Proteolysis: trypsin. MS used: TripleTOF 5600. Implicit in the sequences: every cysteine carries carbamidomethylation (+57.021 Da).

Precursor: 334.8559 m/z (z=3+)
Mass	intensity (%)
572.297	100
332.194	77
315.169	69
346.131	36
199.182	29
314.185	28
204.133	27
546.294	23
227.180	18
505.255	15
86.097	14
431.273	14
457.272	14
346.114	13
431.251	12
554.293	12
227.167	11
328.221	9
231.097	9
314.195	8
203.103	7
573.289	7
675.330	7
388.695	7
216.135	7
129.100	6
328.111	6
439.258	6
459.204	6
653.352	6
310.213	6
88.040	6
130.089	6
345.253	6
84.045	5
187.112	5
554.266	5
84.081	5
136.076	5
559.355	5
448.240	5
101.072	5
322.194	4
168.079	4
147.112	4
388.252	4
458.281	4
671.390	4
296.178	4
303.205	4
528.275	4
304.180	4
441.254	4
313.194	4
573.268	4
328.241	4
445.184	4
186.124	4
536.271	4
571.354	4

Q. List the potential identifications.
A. LITEDVQGK [confident, 99%]

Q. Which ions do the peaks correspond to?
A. {"84.045": "imm(E-H2O)", "84.081": "imm(K-NH3)", "86.097": "imm(L/I)", "88.040": "imm(D)", "101.072": "imm(Q)", "147.112": "y1", "186.124": "y2-H2O", "199.182": "a2", "203.103": "int(TE-CO)", "204.133": "y2", "216.135": "y4++", "227.180": "b2", "231.097": "int(TE)", "310.213": "b3-H2O", "314.185": "y3-H2O", "315.169": "y3-NH3", "328.221": "b3", "332.194": "y3", "388.695": "y7++", "439.258": "b4-H2O", "457.272": "b4", "528.275": "y5-H2O", "546.294": "y5", "554.293": "b5-H2O", "572.297": "b5", "653.352": "b6-H2O", "675.330": "y6"}

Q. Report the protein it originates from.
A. Small ribosomal subunit protein eS1 (RPS3A, P61247), residues 86 to 94.

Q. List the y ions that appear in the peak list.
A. y1, y2, y3, y4, y5, y6 and y7.

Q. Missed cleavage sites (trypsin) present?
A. None.

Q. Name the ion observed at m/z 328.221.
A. You are looking at b3 at m/z 328.221, which corresponds to the first 3 residues (LIT), charge 1+.